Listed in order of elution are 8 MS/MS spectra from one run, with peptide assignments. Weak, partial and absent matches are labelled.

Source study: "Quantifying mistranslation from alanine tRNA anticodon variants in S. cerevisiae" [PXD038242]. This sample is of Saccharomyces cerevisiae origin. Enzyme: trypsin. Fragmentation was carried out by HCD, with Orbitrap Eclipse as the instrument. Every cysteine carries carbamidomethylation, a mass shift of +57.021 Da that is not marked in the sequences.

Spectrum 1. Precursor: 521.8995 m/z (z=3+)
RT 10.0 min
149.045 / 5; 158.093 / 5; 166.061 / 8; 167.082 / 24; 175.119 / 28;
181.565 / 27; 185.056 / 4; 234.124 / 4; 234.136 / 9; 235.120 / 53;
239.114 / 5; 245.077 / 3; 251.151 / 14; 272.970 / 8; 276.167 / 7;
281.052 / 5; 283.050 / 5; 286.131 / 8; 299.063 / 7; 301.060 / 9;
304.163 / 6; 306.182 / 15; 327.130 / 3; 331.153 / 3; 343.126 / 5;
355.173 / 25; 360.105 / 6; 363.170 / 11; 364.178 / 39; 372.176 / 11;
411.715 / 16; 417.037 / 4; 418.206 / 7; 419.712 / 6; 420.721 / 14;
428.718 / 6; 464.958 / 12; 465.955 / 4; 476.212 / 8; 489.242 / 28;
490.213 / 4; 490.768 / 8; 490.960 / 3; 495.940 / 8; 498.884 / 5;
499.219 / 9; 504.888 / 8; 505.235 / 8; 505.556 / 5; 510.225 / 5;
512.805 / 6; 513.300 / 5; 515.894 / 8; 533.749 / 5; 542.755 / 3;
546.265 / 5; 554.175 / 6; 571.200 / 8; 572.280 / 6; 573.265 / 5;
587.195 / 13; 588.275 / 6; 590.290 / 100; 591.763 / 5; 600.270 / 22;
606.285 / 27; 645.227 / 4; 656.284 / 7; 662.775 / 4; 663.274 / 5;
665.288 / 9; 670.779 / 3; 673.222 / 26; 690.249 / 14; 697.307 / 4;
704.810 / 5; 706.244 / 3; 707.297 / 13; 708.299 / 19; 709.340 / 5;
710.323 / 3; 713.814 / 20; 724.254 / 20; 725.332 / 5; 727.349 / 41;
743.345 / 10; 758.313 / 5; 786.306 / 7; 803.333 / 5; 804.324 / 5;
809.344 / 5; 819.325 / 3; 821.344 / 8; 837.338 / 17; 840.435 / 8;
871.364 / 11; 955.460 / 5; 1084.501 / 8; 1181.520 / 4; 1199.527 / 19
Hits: unassigned
Neutral mass: 1562.677 Da

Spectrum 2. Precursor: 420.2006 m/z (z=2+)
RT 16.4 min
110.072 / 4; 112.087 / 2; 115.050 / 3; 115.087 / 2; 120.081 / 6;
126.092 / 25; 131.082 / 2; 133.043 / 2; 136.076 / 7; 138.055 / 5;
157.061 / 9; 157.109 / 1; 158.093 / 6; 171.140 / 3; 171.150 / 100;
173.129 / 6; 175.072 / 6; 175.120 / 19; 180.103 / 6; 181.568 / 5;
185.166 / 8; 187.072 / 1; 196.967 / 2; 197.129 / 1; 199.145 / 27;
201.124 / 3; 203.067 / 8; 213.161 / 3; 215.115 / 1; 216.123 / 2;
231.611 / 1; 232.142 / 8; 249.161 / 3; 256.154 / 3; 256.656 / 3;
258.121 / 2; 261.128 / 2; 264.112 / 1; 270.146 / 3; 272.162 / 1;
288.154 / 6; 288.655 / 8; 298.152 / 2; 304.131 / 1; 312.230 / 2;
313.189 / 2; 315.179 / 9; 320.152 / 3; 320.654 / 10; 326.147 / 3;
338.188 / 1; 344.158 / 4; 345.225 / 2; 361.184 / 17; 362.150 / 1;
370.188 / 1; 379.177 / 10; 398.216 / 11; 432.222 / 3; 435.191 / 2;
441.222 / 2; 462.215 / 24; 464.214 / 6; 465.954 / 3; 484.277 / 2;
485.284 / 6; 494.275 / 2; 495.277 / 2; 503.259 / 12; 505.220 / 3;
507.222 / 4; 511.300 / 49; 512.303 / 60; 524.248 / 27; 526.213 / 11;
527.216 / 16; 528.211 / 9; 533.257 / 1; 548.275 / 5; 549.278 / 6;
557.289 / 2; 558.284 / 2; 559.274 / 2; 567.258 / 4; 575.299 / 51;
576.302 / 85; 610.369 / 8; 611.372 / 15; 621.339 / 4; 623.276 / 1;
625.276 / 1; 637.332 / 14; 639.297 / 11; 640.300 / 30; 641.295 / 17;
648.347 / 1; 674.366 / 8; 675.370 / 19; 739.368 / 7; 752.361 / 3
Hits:
* SDLYGER [85%]
Modified residues: none
Cleavages seen: 5 of 6
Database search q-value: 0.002
Protein: Ketol-acid reductoisomerase, mitochondrial (ILV5, P06168)
Neutral mass: 838.387 Da
What each peak is:
m/z 175.120: y1
m/z 361.184: y3
m/z 524.248: y4
m/z 637.332: y5
m/z 752.361: y6
m/z 203.067: b2
m/z 157.109: y1-H2O
m/z 158.093: y1-NH3
m/z 344.158: y3-NH3
m/z 507.222: y4-NH3
m/z 175.072: a2
m/z 288.154: a3
m/z 112.087: immonium R-NH3
m/z 136.076: immonium Y

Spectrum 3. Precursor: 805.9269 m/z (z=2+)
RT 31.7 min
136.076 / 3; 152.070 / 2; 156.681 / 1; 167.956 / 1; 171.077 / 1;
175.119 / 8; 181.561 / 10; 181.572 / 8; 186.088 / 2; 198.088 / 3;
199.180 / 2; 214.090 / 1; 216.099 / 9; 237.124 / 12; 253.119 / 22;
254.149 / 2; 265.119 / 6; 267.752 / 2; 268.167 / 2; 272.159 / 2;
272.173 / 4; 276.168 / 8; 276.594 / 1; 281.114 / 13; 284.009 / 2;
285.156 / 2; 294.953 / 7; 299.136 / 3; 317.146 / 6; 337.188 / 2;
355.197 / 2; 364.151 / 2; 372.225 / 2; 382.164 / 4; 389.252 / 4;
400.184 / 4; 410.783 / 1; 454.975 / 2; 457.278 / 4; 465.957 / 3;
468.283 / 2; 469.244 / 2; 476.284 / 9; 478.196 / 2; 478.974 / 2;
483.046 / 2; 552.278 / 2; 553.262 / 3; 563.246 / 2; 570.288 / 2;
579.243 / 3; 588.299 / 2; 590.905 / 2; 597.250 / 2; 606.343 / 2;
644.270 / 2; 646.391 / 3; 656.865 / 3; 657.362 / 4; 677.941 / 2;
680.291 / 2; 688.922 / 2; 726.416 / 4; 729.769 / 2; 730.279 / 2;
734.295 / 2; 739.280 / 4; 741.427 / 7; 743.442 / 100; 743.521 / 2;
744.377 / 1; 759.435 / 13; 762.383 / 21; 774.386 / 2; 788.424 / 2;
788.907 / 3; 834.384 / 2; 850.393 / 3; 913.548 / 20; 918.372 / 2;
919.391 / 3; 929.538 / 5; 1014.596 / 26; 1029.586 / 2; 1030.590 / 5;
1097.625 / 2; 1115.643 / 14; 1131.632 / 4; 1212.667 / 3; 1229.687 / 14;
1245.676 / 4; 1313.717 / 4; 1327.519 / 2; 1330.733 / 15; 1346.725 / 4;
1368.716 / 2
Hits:
* TYTNTTKPK(+100.02)SITR [25%]
* TYTNTTK(+100.02)PKSITR [15%]
The fragments leave the site open.
Neutral mass: 1609.839 Da
What each peak is (first sequence):
m/z 175.119: y1
m/z 276.168: y2
m/z 389.252: y3
m/z 476.284: y4
m/z 929.538: y7
m/z 1030.590: y8
m/z 1131.632: y9
m/z 1245.676: y10
m/z 1346.725: y11
m/z 265.119: b2
m/z 372.225: y3-NH3
m/z 563.246: b5-H2O
m/z 237.124: a2
m/z 136.076: immonium Y

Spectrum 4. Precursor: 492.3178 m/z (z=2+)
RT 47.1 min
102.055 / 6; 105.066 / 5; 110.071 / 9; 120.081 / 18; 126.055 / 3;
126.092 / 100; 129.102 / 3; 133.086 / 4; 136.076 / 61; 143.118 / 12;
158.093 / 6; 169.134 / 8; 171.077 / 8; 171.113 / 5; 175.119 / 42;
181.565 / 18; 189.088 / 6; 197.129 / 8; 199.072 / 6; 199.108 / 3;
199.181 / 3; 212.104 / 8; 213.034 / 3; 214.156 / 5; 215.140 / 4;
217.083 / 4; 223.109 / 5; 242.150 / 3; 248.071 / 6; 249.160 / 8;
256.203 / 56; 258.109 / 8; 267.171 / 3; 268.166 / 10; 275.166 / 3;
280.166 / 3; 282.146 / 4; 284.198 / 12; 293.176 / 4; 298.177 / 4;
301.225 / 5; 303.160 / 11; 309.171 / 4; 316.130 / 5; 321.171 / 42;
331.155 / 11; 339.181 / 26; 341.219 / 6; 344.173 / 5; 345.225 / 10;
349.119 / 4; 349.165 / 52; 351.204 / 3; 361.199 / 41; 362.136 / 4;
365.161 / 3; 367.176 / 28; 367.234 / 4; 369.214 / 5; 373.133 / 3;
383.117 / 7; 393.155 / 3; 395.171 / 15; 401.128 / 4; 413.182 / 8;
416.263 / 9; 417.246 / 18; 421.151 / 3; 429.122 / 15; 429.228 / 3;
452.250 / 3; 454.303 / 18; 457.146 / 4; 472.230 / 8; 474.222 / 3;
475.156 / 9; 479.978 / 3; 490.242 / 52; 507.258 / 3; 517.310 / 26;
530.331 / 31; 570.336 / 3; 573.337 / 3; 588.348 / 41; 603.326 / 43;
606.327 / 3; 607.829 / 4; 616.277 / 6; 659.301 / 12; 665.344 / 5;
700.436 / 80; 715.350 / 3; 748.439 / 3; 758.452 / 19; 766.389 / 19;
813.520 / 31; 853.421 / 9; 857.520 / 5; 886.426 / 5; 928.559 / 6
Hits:
* K(+42.01)IK(+42.01)LLER [80%]
* K(+42.01)LK(+42.01)ILER [10%]
I/L variants: identical fragment masses.
Neutral mass: 982.621 Da
What each peak is (first sequence):
m/z 175.119: y1
m/z 417.246: y3
m/z 530.331: y4
m/z 700.436: y5
m/z 813.520: y6
m/z 284.198: b2
m/z 454.303: b3
m/z 158.093: y1-NH3
m/z 267.171: b2-NH3
m/z 143.118: a1
m/z 256.203: a2
m/z 102.055: immonium E
m/z 126.092: immonium K(ac)-NH3

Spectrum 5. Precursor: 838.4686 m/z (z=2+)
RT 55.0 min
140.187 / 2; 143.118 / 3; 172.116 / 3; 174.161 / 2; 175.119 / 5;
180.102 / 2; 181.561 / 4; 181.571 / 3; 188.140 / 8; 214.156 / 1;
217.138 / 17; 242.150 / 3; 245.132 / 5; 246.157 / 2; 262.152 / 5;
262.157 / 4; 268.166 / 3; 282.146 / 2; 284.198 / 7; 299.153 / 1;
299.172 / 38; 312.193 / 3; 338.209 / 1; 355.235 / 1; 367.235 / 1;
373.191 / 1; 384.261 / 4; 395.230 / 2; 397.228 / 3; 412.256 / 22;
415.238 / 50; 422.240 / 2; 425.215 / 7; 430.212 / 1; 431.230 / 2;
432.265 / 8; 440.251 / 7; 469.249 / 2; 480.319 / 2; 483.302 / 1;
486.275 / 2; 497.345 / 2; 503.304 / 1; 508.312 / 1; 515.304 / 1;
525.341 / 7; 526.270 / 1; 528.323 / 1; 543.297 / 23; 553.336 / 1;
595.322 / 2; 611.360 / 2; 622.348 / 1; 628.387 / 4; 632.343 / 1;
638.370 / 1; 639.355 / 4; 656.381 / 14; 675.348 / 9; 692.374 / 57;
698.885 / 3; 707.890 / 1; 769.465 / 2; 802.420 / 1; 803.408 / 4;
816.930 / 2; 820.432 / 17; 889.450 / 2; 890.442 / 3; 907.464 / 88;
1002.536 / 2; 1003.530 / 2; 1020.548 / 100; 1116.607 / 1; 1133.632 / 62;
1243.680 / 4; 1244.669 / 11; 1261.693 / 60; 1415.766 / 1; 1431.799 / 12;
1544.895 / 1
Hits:
* MLK(+42.01)QIISQPK(+42.01)YSR [90%]
Modified residues: acetylation on K3 and acetylation on K10
Cleavages seen: 12 of 12
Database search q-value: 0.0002
Protein: Vacuolar protein sorting-associated protein 1 (VPS1, P21576)
Neutral mass: 1674.923 Da
What each peak is:
m/z 175.119: y1
m/z 262.152: y2
m/z 425.215: y3
m/z 595.322: y4
m/z 692.374: y5
m/z 820.432: y6
m/z 907.464: y7
m/z 1020.548: y8
m/z 1133.632: y9
m/z 1261.693: y10
m/z 1431.799: y11
m/z 1544.895: y12
m/z 245.132: b2
m/z 415.238: b3
m/z 543.297: b4
m/z 656.381: b5
m/z 769.465: b6
m/z 707.890: b11 2+
m/z 675.348: y5-NH3
m/z 802.420: y6-H2O
m/z 803.408: y6-NH3
m/z 889.450: y7-H2O
m/z 890.442: y7-NH3
m/z 1002.536: y8-H2O
m/z 1003.530: y8-NH3
m/z 1116.607: y9-NH3
m/z 1243.680: y10-H2O
m/z 1244.669: y10-NH3
m/z 622.348: y10-H2O 2+
m/z 397.228: b3-H2O
m/z 526.270: b4-NH3
m/z 638.370: b5-H2O
m/z 639.355: b5-NH3
m/z 698.885: b11-H2O 2+
m/z 217.138: a2
m/z 515.304: a4
m/z 628.387: a5
m/z 214.156: internal-QI-CO
m/z 242.150: internal-QI
m/z 268.166: internal-PK(+42.01)
m/z 284.198: internal-LK(+42.01)
m/z 299.172: internal-K(+42.01)Q
m/z 355.235: internal-QII
m/z 412.256: internal-LK(+42.01)Q
m/z 431.230: internal-PK(+42.01)Y
m/z 525.341: internal-LK(+42.01)QI
m/z 143.118: immonium K(ac)

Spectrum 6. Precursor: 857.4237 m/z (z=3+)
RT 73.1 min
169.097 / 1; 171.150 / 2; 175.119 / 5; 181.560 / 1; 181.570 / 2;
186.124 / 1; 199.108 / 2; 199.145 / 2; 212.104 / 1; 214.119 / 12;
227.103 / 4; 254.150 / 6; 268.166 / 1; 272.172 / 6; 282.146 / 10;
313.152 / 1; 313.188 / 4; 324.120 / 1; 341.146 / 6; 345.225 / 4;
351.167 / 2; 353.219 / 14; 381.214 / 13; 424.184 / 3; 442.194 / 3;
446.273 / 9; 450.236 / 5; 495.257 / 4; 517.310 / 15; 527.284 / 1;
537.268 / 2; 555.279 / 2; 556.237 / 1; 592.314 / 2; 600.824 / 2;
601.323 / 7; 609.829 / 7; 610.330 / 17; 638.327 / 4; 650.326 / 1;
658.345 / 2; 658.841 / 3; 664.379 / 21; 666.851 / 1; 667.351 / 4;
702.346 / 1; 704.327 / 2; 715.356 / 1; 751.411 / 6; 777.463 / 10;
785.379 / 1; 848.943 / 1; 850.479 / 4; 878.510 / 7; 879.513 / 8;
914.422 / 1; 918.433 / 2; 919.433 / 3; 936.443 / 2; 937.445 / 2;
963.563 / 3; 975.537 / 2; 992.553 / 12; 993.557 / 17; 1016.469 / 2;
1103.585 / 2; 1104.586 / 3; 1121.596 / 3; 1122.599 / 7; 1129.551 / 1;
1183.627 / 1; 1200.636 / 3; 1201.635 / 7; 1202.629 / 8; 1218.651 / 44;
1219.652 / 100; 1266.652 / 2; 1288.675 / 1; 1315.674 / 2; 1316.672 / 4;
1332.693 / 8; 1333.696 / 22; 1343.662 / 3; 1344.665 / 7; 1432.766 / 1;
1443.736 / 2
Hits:
* K(+42.01)PINYEDNIIEAENK(+42.01)AWADPR [40%]
Neutral mass: 2569.249 Da
What each peak is:
m/z 175.119: y1
m/z 272.172: y2
m/z 715.356: y6
m/z 268.166: b2
m/z 1016.469: b8
m/z 1129.551: b9

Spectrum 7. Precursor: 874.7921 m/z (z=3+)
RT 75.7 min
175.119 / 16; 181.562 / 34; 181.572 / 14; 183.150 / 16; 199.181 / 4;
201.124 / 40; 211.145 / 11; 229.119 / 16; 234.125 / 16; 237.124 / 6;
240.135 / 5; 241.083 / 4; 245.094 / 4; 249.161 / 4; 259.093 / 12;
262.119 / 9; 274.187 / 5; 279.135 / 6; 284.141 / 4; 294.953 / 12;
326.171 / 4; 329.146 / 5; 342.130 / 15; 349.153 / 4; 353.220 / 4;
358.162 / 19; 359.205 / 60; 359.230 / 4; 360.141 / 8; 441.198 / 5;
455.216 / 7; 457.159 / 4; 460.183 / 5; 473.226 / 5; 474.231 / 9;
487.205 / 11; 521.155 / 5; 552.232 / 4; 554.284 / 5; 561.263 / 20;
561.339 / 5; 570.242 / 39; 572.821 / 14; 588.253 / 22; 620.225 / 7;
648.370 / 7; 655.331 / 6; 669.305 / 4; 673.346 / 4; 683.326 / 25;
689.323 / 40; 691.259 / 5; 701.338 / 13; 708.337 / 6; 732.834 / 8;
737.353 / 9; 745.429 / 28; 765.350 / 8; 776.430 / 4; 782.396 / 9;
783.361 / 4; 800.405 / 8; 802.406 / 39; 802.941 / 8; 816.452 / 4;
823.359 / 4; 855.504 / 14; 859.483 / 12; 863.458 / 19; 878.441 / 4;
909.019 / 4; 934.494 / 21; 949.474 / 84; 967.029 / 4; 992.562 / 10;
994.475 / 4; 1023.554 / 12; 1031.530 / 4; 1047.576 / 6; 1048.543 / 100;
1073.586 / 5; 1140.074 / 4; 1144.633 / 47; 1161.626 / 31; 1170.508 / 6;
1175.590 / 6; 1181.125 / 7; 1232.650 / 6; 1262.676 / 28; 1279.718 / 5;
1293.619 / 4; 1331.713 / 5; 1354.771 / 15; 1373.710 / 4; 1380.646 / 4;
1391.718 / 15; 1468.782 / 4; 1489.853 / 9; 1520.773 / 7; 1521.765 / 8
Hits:
* NFSEVNDVLDPLSSLHGPSK(+42.01)K(+42.01)VR [80%]
Neutral mass: 2621.354 Da
What each peak is:
m/z 175.119: y1
m/z 274.187: y2
m/z 855.504: y7
m/z 992.562: y8
m/z 1279.718: y11
m/z 1489.853: y13
m/z 745.429: y13 2+
m/z 802.941: y14 2+
m/z 859.483: y15 2+
m/z 909.019: y16 2+
m/z 1023.554: y18 2+
m/z 1181.125: y21 2+
m/z 262.119: b2
m/z 349.153: b3
m/z 1262.676: y11-NH3
m/z 245.094: b2-NH3
m/z 460.183: b4-H2O
m/z 234.125: a2

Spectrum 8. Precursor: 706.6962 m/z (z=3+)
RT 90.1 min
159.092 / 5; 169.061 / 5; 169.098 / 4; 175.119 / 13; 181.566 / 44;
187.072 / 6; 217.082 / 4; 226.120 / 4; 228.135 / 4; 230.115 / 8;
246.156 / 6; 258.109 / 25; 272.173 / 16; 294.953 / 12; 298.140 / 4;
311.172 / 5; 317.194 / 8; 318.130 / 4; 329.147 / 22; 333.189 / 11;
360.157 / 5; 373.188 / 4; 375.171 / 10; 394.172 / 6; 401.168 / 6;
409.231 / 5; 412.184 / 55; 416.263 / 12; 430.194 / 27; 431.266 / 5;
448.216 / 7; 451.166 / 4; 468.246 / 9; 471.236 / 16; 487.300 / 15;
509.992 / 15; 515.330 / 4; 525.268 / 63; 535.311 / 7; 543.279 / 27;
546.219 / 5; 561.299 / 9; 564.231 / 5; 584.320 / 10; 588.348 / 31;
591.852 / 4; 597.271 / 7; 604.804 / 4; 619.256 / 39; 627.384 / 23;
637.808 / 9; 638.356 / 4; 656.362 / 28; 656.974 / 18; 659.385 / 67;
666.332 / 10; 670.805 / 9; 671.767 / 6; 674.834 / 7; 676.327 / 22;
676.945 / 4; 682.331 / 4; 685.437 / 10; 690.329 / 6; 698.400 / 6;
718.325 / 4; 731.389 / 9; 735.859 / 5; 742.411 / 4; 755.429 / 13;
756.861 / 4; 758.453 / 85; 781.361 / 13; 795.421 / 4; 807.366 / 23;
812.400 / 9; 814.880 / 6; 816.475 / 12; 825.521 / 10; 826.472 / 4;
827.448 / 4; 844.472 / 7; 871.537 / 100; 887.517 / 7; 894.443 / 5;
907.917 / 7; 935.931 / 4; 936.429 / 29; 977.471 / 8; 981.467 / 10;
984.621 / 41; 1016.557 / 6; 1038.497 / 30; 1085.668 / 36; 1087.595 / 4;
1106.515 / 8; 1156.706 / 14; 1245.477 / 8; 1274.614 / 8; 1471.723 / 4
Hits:
* NWK(+42.01)LFIPAEK(+42.01)MDIDTGR [90%]
Modified residues: acetylation on K3 and acetylation on K10
Cleavages seen: 12 of 16
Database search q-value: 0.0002
Protein: General amino-acid permease GAP1 (GAP1, P19145)
Neutral mass: 2117.067 Da
What each peak is:
m/z 175.119: y1
m/z 333.189: y3
m/z 448.216: y4
m/z 561.299: y5
m/z 676.327: y6
m/z 807.366: y7
m/z 977.471: y8
m/z 1106.515: y9
m/z 1274.614: y11
m/z 637.808: y11 2+
m/z 471.236: b3
m/z 584.320: b4
m/z 731.389: b5
m/z 844.472: b6
m/z 656.362: b10 2+
m/z 827.448: b6-NH3
m/z 816.475: a6
m/z 159.092: immonium W